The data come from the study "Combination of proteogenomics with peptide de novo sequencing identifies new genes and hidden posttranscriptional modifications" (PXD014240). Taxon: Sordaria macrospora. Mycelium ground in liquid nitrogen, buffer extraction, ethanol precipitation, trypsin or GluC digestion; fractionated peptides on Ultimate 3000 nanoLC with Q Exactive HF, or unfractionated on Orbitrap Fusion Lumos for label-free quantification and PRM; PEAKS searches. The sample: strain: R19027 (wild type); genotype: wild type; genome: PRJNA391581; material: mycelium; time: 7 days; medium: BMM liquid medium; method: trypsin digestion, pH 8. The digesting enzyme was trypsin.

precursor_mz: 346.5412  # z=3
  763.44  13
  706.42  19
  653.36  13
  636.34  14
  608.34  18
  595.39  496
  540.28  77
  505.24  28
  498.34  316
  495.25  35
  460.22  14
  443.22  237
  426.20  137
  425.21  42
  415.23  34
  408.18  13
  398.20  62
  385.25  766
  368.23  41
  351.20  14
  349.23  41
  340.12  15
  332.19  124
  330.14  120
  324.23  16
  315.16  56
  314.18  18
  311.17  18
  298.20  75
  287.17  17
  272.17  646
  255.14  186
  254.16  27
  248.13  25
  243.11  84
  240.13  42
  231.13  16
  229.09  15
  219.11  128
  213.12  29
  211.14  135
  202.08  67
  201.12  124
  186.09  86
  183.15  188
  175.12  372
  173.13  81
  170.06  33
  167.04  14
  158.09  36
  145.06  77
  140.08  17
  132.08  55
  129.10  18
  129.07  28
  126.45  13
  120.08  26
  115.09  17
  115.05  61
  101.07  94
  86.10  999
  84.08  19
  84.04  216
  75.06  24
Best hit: LSGGQPLLPR
Assignment confidence: 99%
Elemental formula: C46H80N14O13 | Monoisotopic mass: 1036.6029 Da | Mass error: -1.1 ppm | Bond coverage: 7 of 9 | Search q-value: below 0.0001 | From protein: alpha-glucosidase (SMACR_08406, A0A8S8ZKS2) | Location: 631-640 | Species: Sordaria macrospora
Marked peaks:
y1 +R 175.12
y2 +P 272.17
y3 +L 385.25
y4 +L 498.34
y5 +P 595.39
y5 2+ 298.20
b2 +LS 201.12
b4 +GG 315.16
b5 +Q 443.22
b6 +P 540.28
b7 +L 653.36
y1-NH3 158.09
y2-H2O 254.16
y2-NH3 255.14
y3-NH3 368.23
y6-NH3 706.42
y7-NH3 763.44
b3-H2O 240.13
b5-H2O 425.21
b5-NH3 426.20
b7-NH3 636.34
a2 173.13
a4 287.17
a5 415.23
GG internal 115.05
SG internal 145.06
PL-CO internal 183.15
GQ internal 186.09
SGG internal 202.08
PL internal 211.14
GGQ internal 243.11
PLL internal 324.23
SGGQ internal 330.14
Q-NH3 immonium 84.04
L/I immonium 86.10
Q immonium 101.07